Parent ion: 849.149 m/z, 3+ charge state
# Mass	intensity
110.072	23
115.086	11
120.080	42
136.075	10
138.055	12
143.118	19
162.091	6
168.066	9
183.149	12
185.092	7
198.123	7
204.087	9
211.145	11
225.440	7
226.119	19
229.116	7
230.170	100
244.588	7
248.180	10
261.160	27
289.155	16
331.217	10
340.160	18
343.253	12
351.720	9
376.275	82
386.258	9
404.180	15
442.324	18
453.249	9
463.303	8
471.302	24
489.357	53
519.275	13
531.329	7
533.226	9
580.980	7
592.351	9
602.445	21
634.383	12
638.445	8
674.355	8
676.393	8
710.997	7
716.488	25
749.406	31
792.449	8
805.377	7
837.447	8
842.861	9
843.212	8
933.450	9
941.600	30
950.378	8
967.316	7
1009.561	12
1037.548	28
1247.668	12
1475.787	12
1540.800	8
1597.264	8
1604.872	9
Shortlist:
* (tmt)-VFDEFK(ac)PLVEEPQNLIK(tmt), strong, 90%
Elemental formula: C114[13C]8H191N23[15N]2O33; Explained intensity: 50%; Backbone bonds with an ion: 8 of 16; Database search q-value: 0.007; Protein's organism: Homo sapiens; Neutral mass: 2544.425 Da; Residues the ladder does not order: V1-K6, P7-L8, V9-E10, P12-Q13
Marked peaks: 376.275 y1 | 489.357 y2 | 602.445 y3 | 716.488 y4 | 941.600 y6 | 471.302 y6^2+ | 1037.548 b6 | 519.275 b6^2+ | 1247.668 b8 | 1475.787 b10 | 1604.872 b11 | 340.160 internal-PQN | 120.080 immonium F | 143.118 immonium K(ac) | 230.170 cleaved tag

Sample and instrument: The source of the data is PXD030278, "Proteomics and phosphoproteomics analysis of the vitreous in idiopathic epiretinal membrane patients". Species: Homo sapiens. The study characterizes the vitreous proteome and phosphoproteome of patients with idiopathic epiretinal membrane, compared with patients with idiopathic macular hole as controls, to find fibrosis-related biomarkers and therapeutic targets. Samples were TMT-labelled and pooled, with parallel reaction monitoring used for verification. Recorded for this sample: material: vitreous humor. The digest was prepared with trypsin. Precursors were fragmented using HCD; instrument: Orbitrap Exploris 480.